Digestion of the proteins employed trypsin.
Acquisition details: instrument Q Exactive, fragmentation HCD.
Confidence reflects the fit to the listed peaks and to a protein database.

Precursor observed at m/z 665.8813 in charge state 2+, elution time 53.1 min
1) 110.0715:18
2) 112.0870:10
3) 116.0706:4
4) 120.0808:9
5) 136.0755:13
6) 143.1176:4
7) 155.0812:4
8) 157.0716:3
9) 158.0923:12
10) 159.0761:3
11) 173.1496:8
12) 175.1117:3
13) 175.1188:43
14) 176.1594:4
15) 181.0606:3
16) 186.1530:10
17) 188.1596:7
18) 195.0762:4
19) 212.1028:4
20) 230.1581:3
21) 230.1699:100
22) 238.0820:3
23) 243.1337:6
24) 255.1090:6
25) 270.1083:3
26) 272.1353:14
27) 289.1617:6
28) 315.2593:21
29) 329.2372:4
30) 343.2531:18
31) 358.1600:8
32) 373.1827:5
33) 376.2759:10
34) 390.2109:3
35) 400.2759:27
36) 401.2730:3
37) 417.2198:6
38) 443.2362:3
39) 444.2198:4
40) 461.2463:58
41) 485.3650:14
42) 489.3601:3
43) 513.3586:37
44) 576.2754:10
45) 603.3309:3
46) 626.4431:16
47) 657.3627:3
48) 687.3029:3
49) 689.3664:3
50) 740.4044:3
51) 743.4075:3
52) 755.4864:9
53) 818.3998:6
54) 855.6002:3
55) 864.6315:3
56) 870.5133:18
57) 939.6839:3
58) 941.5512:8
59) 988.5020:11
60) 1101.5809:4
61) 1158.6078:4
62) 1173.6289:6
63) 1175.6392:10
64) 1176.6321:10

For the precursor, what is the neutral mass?
The expression (m/z − 1.00728) × 2 evaluates to 1329.748 Da.

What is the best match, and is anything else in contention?
1. [TMT6plex]-LGIIEDATNR (99%)

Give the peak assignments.
175.1188 (y_1), 289.1617 (y_2), 390.2109 (y_3), 461.2463 (y_4), 576.2754 (y_5), 818.3998 (y_7), 988.5020 (y_9), 343.2531 (b_1), 400.2759 (b_2), 513.3586 (b_3), 626.4431 (b_4), 755.4864 (b_5), 870.5133 (b_6), 941.5512 (b_7), 158.0923 (y_1-17), 272.1353 (y_2-17), 373.1827 (y_3-17), 443.2362 (y_4-18), 444.2198 (y_4-17), 687.3029 (y_6-18), 315.2593 (a_1), 485.3650 (a_3), 657.3627 (p-17^2), 243.1337 (int. IE), 358.1600 (int. IED), 112.0870 (immonium R-17), 230.1699 (whole tag)

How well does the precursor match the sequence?
The m/z should be 665.8800 in theory, so the error is +1.9 ppm.

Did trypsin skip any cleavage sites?
Zero missed sites.